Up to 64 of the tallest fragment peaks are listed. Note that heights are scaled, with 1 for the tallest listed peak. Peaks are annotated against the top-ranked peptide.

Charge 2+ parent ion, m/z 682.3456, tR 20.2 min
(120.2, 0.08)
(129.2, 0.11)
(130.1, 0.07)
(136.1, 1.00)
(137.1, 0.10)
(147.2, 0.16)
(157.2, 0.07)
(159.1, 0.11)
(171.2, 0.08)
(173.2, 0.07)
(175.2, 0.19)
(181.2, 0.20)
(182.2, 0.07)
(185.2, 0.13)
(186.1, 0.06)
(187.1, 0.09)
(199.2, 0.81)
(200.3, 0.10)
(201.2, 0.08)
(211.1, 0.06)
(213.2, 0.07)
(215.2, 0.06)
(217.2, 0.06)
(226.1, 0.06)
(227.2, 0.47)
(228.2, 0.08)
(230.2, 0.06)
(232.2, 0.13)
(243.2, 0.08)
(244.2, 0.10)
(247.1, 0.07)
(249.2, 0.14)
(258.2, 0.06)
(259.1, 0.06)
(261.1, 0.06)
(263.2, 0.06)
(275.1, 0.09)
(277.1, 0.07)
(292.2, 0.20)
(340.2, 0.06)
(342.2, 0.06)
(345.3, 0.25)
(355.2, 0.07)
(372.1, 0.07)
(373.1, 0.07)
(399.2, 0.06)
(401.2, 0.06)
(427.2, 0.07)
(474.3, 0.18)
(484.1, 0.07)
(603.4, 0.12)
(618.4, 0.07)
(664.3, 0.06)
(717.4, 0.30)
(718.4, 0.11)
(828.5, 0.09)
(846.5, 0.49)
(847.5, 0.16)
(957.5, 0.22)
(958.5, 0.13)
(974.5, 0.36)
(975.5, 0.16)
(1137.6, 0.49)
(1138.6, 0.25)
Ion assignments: 175.2 = y1, 232.2 = y2, 345.3 = y3, 474.3 = y4, 603.4 = y5, 717.4 = y6, 846.5 = y7, 974.5 = y8, 1137.6 = y9, 227.2 = b2, 157.2 = y1-18, 215.2 = y2-17, 828.5 = y7-18, 957.5 = y8-17, 199.2 = a2, 136.1 = immonium Y, 718.4 = y6 M+1, 847.5 = y7 M+1, 958.5 = y8-17 M+1, 975.5 = y8 M+1, 1138.6 = y9 M+1
Top candidate: LLYQENEELGR [very high]
PTMs: none; Molecular formula: C59H94N16O21; Calculated mass: 1362.6779 Da; Precursor error: -1.0 ppm; Intensity explained: 63%; Cleavages seen: 9 of 10; Measured neutral mass: 1362.677 Da; Order taken from the database: none

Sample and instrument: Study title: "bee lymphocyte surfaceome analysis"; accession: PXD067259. The sample originates from Apis mellifera. Sample conditions: material: hemocytes; extract: cell-surface tryptic shaving peptides. The peptides come from proteins digested with trypsin. Acquisition details: instrument Orbitrap Exploris 240, fragmentation HCD. Expect fragment mass errors of up to 0.5 m/z.